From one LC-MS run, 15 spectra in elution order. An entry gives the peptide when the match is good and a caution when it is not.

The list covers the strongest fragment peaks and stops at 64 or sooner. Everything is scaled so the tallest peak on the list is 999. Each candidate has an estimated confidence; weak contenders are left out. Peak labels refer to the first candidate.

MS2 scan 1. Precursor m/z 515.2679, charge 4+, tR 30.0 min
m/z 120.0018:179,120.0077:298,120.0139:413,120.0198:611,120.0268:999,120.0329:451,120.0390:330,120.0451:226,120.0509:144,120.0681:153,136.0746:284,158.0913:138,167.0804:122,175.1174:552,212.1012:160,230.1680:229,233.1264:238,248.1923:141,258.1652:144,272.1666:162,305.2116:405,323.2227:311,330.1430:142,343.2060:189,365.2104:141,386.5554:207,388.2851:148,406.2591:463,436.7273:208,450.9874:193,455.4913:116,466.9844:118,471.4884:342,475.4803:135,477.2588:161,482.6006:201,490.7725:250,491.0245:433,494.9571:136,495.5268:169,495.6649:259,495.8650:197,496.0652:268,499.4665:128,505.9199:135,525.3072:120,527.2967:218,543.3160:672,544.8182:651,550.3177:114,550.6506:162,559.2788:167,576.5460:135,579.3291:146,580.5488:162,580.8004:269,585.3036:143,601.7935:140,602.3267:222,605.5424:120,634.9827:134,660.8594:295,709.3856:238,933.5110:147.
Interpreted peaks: 175.12 (y1 +R) | 272.17 (y2 +P) | 343.21 (y3 +A) | 559.28 (y5 +SE) | 544.82 (y7++ +PK(tmtpro)) | 505.92 (y10+++ +PYS(ph)) | 406.26 (b1 +(tmtpro)-T) | 543.32 (b2 +H) | 158.09 (y1-NH3) | 579.33 (y8-H3PO4++) | 660.86 (y9-H3PO4++) | 709.39 (y10-H3PO4++) | 525.31 (b2-H2O) | 436.73 (b5-H3PO4++) | 490.77 (prec-H3PO4++++) | 136.07 (immonium Y) | 305.21 (cleaved tag) | 491.02 (prec-H3PO4++++ 13C)
Proposed sequence: (tmtpro)-THPYS(ph)PK(tmtpro)SEAPR
Confidence: secure
Calculated monoisotopic mass: 2057.0592 Da

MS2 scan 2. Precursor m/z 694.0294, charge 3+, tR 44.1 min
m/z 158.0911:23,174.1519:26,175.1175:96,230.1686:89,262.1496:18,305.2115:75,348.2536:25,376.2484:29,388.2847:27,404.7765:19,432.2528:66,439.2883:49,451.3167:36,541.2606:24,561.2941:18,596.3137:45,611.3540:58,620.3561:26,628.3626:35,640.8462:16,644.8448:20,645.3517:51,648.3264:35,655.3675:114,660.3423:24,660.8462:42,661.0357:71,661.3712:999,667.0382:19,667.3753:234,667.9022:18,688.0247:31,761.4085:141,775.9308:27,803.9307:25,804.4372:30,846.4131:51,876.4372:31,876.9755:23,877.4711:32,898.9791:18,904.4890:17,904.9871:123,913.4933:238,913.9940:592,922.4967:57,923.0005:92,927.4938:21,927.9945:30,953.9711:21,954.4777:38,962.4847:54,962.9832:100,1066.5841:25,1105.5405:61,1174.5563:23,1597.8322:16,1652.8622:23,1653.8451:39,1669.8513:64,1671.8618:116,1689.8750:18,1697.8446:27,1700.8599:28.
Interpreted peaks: 175.12 (y1 +R) | 262.15 (y2 +S) | 432.25 (y4 +GI) | 561.29 (y5 +E) | 648.33 (y6 +S) | 761.41 (y7 +L) | 876.44 (y8 +D) | 1105.54 (y10 +TQ) | 376.25 (b1 +(tmtpro)-A) | 404.78 (b2++ +K(tmtpro)) | 660.34 (b6++) | 158.09 (y1-NH3) | 1174.56 (y11-H3PO4) | 803.93 (y12-H3PO4++) | 439.29 (b3-H3PO4++) | 611.35 (b6-H3PO4++) | 775.93 (b9-H3PO4++) | 804.44 (b10-H3PO4++) | 348.25 (a1) | 661.37 (prec-H3PO4+++) | 688.02 (prec-H2O+++) | 305.21 (cleaved tag)
Proposed sequence: (tmtpro)-AK(tmtpro)S(ph)TQDLSEGISR
Confidence: secure
Calculated monoisotopic mass: 2079.0858 Da | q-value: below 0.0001 | Species: Homo sapiens

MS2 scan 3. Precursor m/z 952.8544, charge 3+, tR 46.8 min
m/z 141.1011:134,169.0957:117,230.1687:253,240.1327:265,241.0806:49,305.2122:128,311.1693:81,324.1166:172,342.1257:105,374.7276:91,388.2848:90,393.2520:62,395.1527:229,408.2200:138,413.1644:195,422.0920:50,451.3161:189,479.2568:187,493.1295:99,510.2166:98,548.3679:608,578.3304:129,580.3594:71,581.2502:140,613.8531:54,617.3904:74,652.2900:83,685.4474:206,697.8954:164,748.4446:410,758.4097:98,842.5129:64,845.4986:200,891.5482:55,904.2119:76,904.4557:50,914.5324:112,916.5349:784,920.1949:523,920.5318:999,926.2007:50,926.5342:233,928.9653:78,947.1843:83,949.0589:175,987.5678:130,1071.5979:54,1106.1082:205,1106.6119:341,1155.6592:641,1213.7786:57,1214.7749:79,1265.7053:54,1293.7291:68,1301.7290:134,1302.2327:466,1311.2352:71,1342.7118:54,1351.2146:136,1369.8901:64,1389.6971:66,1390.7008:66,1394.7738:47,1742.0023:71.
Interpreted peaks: 451.32 (y1 +K(tmtpro)) | 548.37 (y2 +P) | 652.29 (y8++) | 1369.89 (b4) | 685.45 (b4++) | 891.55 (b8++) | 949.06 (b9++ +D) | 1071.60 (b11++ +MN) | 617.39 (y3-H3PO4) | 1389.70 (y10-H3PO4) | 1106.11 (b12-H3PO4++) | 920.19 (prec-H3PO4+++) | 947.18 (prec-NH3+++) | 305.21 (cleaved tag) | 920.53 (prec-H3PO4+++ 13C) | 1106.61 (b12-H3PO4++ 13C) | 1390.70 (y10-H3PO4 13C)
Proposed sequence: (tmtpro)-K(tmtpro)K(tmtpro)AEPSEVDMNS(ph)PK(tmtpro)
Confidence: secure
Calculated monoisotopic mass: 2855.5610 Da | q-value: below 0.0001 | Species: Homo sapiens

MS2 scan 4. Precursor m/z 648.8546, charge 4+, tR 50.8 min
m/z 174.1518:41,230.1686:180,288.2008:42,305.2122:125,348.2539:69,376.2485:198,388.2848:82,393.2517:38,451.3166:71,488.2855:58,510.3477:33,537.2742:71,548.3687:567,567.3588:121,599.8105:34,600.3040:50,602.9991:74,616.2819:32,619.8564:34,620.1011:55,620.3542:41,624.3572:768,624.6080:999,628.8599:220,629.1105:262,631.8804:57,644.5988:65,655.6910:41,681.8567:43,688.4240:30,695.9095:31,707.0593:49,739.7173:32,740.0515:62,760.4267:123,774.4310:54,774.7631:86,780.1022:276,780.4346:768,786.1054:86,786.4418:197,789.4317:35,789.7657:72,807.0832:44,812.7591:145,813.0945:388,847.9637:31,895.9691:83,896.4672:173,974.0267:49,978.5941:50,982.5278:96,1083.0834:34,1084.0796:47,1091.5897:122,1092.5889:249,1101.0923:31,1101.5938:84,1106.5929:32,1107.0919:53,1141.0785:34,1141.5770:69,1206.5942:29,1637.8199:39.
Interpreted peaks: 451.32 (y1 +K(tmtpro)) | 548.37 (y2 +P) | 537.27 (y6++) | 739.72 (y13+++) | 376.25 (b1 +(tmtpro)-A) | 567.36 (b5++) | 631.88 (b6++ +E) | 695.91 (b7++ +Q) | 760.43 (b8++ +E) | 603.00 (b10+++ +MR) | 688.42 (y4-H3PO4) | 488.29 (y6-H3PO4++) | 974.03 (b12-H3PO4++) | 348.25 (a1) | 624.36 (prec-H3PO4++++) | 644.60 (prec-NH3++++) | 305.21 (cleaved tag) | 624.61 (prec-H3PO4++++ 13C) | 740.05 (y13+++ 13C)
Proposed sequence: (tmtpro)-APLK(tmtpro)DEQEMRAS(ph)PK(tmtpro)
Confidence: secure
Calculated monoisotopic mass: 2591.3964 Da | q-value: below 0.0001 | Species: Homo sapiens

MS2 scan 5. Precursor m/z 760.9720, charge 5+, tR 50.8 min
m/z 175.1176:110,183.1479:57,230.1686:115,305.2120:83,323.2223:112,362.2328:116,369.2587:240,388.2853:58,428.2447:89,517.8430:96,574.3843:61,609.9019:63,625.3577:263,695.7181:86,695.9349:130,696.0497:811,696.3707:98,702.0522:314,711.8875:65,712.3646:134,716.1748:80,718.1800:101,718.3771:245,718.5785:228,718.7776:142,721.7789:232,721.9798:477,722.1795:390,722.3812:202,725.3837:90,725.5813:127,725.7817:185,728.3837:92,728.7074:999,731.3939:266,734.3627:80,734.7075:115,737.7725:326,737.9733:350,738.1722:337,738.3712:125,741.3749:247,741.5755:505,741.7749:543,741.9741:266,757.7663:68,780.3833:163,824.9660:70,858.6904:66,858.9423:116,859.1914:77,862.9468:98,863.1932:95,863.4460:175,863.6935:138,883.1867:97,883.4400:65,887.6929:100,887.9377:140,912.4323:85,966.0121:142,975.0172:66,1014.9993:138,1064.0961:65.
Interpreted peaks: 175.12 (y1 +R) | 734.36 (y9++) | 369.26 (b1++ +(tmtpro)-K(tmtpro)) | 517.84 (b4++ +PLS) | 574.38 (b5++ +L) | 609.90 (b6++ +A) | 824.97 (b10++) | 741.37 (prec-H3PO4^5) | 305.21 (cleaved tag) | 741.58 (prec-H3PO4^5 13C) | 741.77 (prec-H3PO4^5 13C2) | 741.97 (prec-H3PO4^5 13C3)
Proposed sequence: (tmtpro)-K(tmtpro)PLSLAGDEETEC(cam)QS(ph)S(ph)PK(tmtpro)HSSRER
Confidence: outside chance
Other possibilities: (tmtpro)-K(tmtpro)PLSLAGDEETEC(cam)QS(ph)SPK(tmtpro)HSS(ph)RER (outside chance); (tmtpro)-K(tmtpro)PLSLAGDEETEC(cam)QS(ph)SPK(tmtpro)HS(ph)SRER (outside chance); (tmtpro)-K(tmtpro)PLSLAGDEETEC(cam)QSS(ph)PK(tmtpro)HSS(ph)RER (outside chance)

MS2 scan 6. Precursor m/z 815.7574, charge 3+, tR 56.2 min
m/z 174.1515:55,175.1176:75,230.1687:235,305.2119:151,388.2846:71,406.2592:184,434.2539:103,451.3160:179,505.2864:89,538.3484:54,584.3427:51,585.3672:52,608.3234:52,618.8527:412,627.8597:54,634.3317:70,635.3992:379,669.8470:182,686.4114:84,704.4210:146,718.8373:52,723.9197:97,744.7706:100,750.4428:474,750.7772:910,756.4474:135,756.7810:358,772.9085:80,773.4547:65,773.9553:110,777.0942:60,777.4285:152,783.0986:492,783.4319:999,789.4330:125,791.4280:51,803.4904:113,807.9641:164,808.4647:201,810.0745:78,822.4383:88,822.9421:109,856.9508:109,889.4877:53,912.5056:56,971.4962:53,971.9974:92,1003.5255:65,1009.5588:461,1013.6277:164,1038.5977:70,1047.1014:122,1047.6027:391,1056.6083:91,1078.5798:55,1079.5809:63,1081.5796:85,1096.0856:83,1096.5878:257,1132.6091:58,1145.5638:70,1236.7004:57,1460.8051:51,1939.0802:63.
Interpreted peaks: 451.32 (y1 +K(tmtpro)) | 538.35 (y2 +S) | 635.40 (y3 +P) | 434.25 (b1 +(tmtpro)-E) | 505.29 (b2 +A) | 634.33 (b3 +E) | 584.34 (b5++ +TK(tmtpro)) | 772.91 (b8++ +S(ph)PL) | 822.44 (b9++ +V) | 704.42 (y4-H3PO4) | 803.49 (y5-H3PO4) | 1013.63 (y7-H3PO4) | 1236.70 (b6-H3PO4) | 618.85 (b6-H3PO4++) | 723.92 (b8-H3PO4++) | 773.45 (b9-H3PO4++) | 856.95 (b10-H3PO4++) | 406.26 (a1) | 783.10 (prec-H3PO4+++) | 305.21 (cleaved tag) | 773.96 (b9-H3PO4++ 13C) | 783.43 (prec-H3PO4+++ 13C) | 822.94 (b9++ 13C)
Proposed sequence: (tmtpro)-EAETK(tmtpro)S(ph)PLVS(ph)PSK(tmtpro)
Confidence: secure
Calculated monoisotopic mass: 2444.2787 Da | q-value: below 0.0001 | Species: Homo sapiens

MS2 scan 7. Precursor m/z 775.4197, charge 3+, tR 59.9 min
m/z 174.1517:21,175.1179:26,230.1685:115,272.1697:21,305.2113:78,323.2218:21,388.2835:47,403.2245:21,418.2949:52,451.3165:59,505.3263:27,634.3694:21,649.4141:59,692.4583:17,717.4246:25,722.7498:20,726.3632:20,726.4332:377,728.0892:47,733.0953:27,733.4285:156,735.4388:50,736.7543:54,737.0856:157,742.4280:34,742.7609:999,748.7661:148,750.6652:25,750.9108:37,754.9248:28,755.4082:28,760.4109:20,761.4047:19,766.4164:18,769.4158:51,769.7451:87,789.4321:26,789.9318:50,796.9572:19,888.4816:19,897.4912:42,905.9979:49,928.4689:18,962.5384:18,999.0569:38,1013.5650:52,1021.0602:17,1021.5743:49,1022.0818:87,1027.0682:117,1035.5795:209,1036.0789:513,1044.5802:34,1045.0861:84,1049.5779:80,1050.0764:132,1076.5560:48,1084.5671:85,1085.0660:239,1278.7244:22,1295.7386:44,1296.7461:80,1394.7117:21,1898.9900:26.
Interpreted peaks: 451.32 (y1 +K(tmtpro)) | 649.41 (y3 +PT) | 418.29 (b1 +(tmtpro)-L) | 505.33 (b2 +S) | 634.37 (b3 +E) | 962.54 (b6 +SQL) | 1049.58 (b7 +S) | 754.92 (b10++ +FRR) | 796.96 (y11-H3PO4++) | 789.43 (b11-H3PO4++) | 888.48 (b13-H3PO4++) | 928.47 (b13-H2O++) | 1021.57 (a7) | 742.76 (prec-H3PO4+++) | 769.42 (prec-H2O+++) | 769.75 (prec-NH3+++) | 305.21 (cleaved tag)
Proposed sequence: (tmtpro)-LSESQLSFRRS(ph)PTK(tmtpro)
Confidence: secure
Calculated monoisotopic mass: 2323.2546 Da | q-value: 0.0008

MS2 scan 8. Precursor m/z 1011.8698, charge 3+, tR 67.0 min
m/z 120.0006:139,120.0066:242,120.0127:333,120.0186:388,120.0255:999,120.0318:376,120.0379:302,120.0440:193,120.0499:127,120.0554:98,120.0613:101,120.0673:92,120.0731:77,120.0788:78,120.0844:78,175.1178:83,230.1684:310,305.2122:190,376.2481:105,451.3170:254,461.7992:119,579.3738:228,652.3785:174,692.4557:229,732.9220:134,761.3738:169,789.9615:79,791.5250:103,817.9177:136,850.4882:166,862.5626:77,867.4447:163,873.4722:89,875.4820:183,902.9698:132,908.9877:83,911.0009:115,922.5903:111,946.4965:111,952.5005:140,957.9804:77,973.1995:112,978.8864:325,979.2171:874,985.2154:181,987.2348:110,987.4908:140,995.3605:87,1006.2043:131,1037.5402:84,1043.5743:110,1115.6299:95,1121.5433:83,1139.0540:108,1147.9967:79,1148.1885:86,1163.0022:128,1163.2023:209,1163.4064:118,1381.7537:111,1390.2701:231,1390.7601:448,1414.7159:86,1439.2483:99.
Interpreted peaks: 451.32 (y1 +K(tmtpro)) | 579.37 (y2 +Q) | 850.49 (y5 +PSS) | 732.92 (b7++) | 875.48 (b10++ +LGD) | 911.00 (b11++ +A) | 1115.63 (y8-H3PO4) | 1043.57 (b14-H3PO4++) | 979.22 (prec-H3PO4+++) | 1006.20 (prec-NH3+++) | 305.21 (cleaved tag)
Proposed sequence: (tmtpro)-GQEHK(tmtpro)YLLGDAPVS(ph)PSSQK(tmtpro)
Confidence: probable
Other possibilities: (tmtpro)-AGGK(tmtpro)PSQS(ph)PSQEAAGEAVLGAK(tmtpro) picked at isotope +1 (outside chance)
Calculated monoisotopic mass: 3032.6154 Da | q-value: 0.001 | Species: Homo sapiens

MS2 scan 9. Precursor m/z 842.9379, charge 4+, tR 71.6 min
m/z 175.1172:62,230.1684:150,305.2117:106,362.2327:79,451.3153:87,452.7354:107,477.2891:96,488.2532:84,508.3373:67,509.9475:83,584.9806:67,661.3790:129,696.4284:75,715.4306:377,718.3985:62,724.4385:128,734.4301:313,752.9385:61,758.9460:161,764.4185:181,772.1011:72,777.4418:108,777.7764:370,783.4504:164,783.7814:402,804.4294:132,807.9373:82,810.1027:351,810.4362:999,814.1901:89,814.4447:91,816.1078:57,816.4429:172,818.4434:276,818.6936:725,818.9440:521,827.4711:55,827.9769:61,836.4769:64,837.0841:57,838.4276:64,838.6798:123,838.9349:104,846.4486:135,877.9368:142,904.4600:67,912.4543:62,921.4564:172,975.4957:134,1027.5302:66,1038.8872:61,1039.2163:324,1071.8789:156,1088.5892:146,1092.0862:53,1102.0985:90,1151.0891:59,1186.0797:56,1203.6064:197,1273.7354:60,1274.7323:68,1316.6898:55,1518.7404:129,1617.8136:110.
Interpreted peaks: 451.32 (y1 +K(tmtpro)) | 508.34 (y2 +G) | 734.43 (y4 +PE) | 764.42 (y8++) | 509.95 (y8+++) | 807.94 (y9++ +S) | 362.23 (b1 +(tmtpro)-G) | 661.38 (b4 +PTT) | 718.40 (b5 +G) | 904.46 (b7 +EG) | 975.50 (b8 +A) | 1088.59 (b9 +L) | 1203.61 (b10 +D) | 1316.69 (b11 +L) | 1518.74 (b13 +SD) | 1617.81 (b14 +V) | 877.94 (b15++ +H) | 921.46 (b16++ +S) | 715.43 (y8-H3PO4++) | 758.95 (y9-H3PO4++) | 827.47 (y10-H3PO4++) | 1092.09 (y15-H3PO4++) | 912.45 (b16-H2O++) | 818.44 (prec-H3PO4++++) | 838.43 (prec-H2O++++) | 838.68 (prec-NH3++++) | 305.21 (cleaved tag) | 818.69 (prec-H3PO4++++ 13C) | 818.94 (prec-H3PO4++++ 13C2) | 827.98 (y10-H3PO4++ 13C) | 838.93 (prec-NH3++++ 13C)
Proposed sequence: (tmtpro)-GPTTGEGALDLSDVHSPPK(tmtpro)S(ph)PEGK(tmtpro)
Confidence: secure
Calculated monoisotopic mass: 3367.7483 Da | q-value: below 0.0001 | Species: Homo sapiens

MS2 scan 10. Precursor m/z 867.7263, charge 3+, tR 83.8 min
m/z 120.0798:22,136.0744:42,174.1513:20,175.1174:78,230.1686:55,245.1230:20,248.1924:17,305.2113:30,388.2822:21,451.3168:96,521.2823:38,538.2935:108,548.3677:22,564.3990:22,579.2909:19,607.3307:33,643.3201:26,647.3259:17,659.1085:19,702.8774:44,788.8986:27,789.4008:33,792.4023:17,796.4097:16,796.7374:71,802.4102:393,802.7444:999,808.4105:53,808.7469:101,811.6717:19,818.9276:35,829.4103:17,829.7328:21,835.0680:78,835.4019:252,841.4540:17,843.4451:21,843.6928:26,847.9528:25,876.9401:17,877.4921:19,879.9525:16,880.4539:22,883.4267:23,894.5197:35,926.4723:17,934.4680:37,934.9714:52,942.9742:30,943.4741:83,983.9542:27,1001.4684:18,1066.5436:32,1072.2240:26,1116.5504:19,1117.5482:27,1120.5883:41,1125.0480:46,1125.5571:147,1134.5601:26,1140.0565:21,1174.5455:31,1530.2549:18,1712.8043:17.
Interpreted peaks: 175.12 (y1 +R) | 538.29 (y4 +YIS) | 1120.59 (y10) | 702.88 (y12++ +RQ) | 788.90 (y14++ +GD) | 521.28 (b2 +(tmtpro)-TD) | 245.12 (y2-NH3) | 879.95 (y16-H3PO4++) | 647.33 (b4-H3PO4) | 835.07 (prec-H3PO4+++) | 136.07 (immonium Y) | 305.21 (cleaved tag) | 789.40 (y14++ 13C) | 880.45 (y16-H3PO4++ 13C)
Proposed sequence: (tmtpro)-TDGS(ph)IS(ph)GDRQPVTVADYISR
Confidence: probable
Calculated monoisotopic mass: 2600.1845 Da

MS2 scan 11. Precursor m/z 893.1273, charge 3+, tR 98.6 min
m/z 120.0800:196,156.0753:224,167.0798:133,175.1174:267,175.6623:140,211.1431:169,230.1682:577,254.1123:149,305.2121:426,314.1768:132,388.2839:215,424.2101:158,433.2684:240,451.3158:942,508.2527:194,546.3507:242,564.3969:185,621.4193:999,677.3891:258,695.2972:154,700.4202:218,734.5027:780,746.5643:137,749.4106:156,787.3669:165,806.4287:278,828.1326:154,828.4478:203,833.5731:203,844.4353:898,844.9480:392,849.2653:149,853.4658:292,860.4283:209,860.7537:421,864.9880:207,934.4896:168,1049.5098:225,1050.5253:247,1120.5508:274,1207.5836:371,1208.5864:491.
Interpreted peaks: 451.32 (y1 +K(tmtpro)) | 564.40 (y2 +L) | 621.42 (y3 +G) | 734.50 (y4 +I) | 833.57 (y5 +V) | 433.27 (b1 +(tmtpro)-Q) | 546.35 (b2 +L) | 677.39 (b3 +M) | 806.43 (b4 +E) | 934.49 (b5 +Q) | 1049.51 (b6 +D) | 1120.55 (b7 +A) | 1207.58 (b8 +S) | 305.21 (cleaved tag) | 1208.59 (b8 13C)
Proposed sequence: (tmtpro)-QLMEQDASSS(ph)PSAQVIGLK(tmtpro)
Confidence: favoured
Other possibilities: (tmtpro)-QLMEQDASSSPS(ph)AQVIGLK(tmtpro) (outside chance); (tmtpro)-QLMEQDASS(ph)SPSAQVIGLK(tmtpro) (outside chance)
Species: Homo sapiens

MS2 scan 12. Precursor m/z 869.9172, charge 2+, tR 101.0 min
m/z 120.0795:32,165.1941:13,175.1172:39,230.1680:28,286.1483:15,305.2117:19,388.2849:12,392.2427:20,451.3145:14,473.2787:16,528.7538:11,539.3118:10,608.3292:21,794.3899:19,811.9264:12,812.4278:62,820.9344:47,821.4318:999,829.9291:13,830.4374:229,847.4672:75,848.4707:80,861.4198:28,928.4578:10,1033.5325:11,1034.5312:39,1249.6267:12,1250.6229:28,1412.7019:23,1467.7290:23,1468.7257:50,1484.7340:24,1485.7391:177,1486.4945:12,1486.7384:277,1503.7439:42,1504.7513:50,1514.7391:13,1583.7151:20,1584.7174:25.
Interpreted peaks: 175.12 (y1 +R) | 473.28 (y4 +GIQ) | 847.47 (y7 +NFI) | 1033.53 (y9 +AD) | 392.24 (b1 +(tmtpro)-S) | 539.31 (b2 +F) | 286.15 (y2-NH3) | 830.44 (y7-NH3) | 1249.63 (y11-H3PO4) | 608.33 (b3-H3PO4) | 794.39 (b5-H3PO4) | 820.93 (prec-H3PO4++) | 120.08 (immonium F) | 305.21 (cleaved tag) | 848.47 (y7 13C)
Proposed sequence: (tmtpro)-SFS(ph)ADNFIGIQR
Confidence: secure
Calculated monoisotopic mass: 1737.8412 Da | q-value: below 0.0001

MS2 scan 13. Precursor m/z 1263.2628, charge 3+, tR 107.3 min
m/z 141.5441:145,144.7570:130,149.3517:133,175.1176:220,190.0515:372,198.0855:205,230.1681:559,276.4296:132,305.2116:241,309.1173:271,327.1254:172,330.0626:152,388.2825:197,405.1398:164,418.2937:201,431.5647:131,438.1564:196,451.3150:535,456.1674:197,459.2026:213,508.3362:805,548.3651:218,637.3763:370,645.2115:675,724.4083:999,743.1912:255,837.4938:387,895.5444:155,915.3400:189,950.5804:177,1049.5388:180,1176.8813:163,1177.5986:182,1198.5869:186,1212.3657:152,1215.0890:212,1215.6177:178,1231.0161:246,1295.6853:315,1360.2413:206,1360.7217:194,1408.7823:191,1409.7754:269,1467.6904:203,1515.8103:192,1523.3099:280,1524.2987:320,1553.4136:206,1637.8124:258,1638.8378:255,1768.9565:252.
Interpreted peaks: 451.32 (y1 +K(tmtpro)) | 508.34 (y2 +G) | 637.38 (y3 +E) | 724.41 (y4 +S) | 837.49 (y5 +I) | 950.58 (y6 +L) | 1295.69 (y9 +SEE) | 1408.78 (y10 +I) | 1523.31 (y22++) | 190.05 (b1 +(ac)-M(ox)) | 743.19 (b5) | 645.21 (b5-H3PO4) | 459.20 (int. ISEE) | 305.21 (cleaved tag) | 1409.78 (y10 13C)
Proposed sequence: (ac)-M(ox)ES(ph)QEPTESSQNGK(tmtpro)QYIISEELISEGK(tmtpro)
Confidence: probable
Calculated monoisotopic mass: 3786.8044 Da | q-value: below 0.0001 | Species: Homo sapiens

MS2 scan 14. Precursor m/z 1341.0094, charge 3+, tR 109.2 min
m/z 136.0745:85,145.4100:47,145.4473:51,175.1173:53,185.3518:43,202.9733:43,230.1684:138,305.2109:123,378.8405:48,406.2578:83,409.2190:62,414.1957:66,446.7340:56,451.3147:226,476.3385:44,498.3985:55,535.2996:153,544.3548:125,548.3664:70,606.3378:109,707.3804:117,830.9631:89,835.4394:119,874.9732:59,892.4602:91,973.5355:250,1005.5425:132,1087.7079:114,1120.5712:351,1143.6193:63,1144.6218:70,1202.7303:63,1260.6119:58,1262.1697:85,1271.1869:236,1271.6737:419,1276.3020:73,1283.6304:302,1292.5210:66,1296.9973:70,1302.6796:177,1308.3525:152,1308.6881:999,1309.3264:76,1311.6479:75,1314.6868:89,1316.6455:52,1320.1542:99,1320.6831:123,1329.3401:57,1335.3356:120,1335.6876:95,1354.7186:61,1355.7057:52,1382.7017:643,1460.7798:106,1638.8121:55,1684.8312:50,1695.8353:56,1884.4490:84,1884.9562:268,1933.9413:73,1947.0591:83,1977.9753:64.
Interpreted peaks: 451.31 (y1 +K(tmtpro)) | 1087.71 (y4 +K(tmtpro)GF) | 544.35 (y4++) | 1202.73 (y5 +D) | 830.96 (y9++) | 973.54 (y12++ +PTS) | 1320.15 (y19++) | 406.26 (b1 +(tmtpro)-T) | 535.30 (b2 +E) | 606.34 (b3 +A) | 707.38 (b4 +T) | 835.44 (b5 +Q) | 892.46 (b6 +G) | 1005.54 (b7 +L) | 1120.57 (b8 +D) | 1283.63 (b9 +Y) | 1382.70 (b10 +V) | 1143.62 (y16-H3PO4++) | 1271.19 (y19-H3PO4++) | 1311.65 (y19-NH3++) | 1977.98 (b17-H3PO4) | 1308.35 (prec-H3PO4+++) | 1335.34 (prec-NH3+++) | 414.20 (int. QGLD) | 136.07 (immonium Y) | 305.21 (cleaved tag)
Proposed sequence: (tmtpro)-TEATQGLDYVPSAGTIS(ph)PTSSLEEDK(tmtpro)GFK(tmtpro)
Confidence: favoured
Other possibilities: (tmtpro)-TEATQGLDYVPSAGT(ph)ISPTSSLEEDK(tmtpro)GFK(tmtpro) (outside chance)

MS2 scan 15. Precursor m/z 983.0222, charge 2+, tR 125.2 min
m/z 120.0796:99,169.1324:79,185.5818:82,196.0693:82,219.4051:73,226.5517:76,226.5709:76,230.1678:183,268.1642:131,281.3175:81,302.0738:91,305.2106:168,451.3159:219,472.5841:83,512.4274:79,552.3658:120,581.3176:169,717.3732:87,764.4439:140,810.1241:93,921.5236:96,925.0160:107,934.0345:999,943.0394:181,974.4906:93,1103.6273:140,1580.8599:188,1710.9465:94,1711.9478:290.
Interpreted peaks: 451.32 (y1 +K(tmtpro)) | 552.37 (y2 +T) | 764.44 (y4 +PD) | 581.32 (b2 +(tmtpro)-FE) | 921.52 (b5 +INL) | 1103.63 (b7-H3PO4) | 934.03 (prec-H3PO4++) | 120.08 (immonium F) | 305.21 (cleaved tag)
Proposed sequence: (tmtpro)-FEINLIS(ph)PDTK(tmtpro)
Confidence: secure
Calculated monoisotopic mass: 1964.0517 Da | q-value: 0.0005

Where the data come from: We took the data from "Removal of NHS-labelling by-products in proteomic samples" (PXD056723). The study's record names Homo sapiens and Bos taurus. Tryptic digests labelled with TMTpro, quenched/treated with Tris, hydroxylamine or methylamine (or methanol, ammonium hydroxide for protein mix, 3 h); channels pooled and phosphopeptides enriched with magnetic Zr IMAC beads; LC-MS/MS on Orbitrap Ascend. The sample: strain: Expi293; material: cell line tryptic peptides; treatment: pooled quench conditions; extract: phosphopeptide enriched (Zr IMAC); pooled channels: Tris, hydroxylamine, methylamine quench. Proteins were digested with trypsin. The instrument in this experiment was Orbitrap Ascend; ions were fragmented by HCD.